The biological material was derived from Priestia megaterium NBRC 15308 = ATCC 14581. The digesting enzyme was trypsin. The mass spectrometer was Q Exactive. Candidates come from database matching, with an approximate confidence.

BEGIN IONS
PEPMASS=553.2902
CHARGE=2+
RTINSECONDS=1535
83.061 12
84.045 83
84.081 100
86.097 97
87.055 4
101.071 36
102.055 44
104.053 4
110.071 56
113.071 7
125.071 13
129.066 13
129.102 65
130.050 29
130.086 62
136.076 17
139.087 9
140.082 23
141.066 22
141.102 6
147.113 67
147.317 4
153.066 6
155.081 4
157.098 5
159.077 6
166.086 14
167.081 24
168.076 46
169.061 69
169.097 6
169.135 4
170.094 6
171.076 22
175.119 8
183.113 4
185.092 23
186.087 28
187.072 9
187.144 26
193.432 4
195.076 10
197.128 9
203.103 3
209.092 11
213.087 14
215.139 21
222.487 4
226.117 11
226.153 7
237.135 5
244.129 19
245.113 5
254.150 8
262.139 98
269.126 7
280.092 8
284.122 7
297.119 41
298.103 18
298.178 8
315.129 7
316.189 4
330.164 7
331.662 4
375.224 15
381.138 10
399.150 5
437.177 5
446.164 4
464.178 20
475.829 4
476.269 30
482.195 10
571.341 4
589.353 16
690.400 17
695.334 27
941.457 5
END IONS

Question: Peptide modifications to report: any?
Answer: None to report.

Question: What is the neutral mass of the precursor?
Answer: Take the m/z, subtract 1.00728, multiply what remains by 2, and you get 1104.566 Da.

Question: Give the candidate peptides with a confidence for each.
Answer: QGETTLTIDK
Assignment confidence: very strong, 99%
Alternative assignments: n/a

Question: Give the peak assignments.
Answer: 147.113 is y1, 262.139 is y2, 375.224 is y3, 476.269 is y4, 589.353 is y5, 690.400 is y6, 186.087 is b2, 315.129 is b3, 129.102 is y1-H2O, 130.086 is y1-NH3, 244.129 is y2-H2O, 245.113 is y2-NH3, 571.341 is y5-H2O, 168.076 is b2-H2O, 169.061 is b2-NH3, 297.119 is b3-H2O, 298.103 is b3-NH3, 399.150 is b4-NH3, 941.457 is b9-H2O, 101.071 is a1, 159.077 is int GE-CO, 185.092 is int TT-H2O, 187.072 is int GE, 187.144 is int TL-CO, 197.128 is int TL-H2O, 203.103 is int TT, 215.139 is int TL, 330.164 is int TID, 84.045 is imm. E-H2O, 84.081 is imm. K-NH3, 86.097 is imm. L/I, 102.055 is imm. E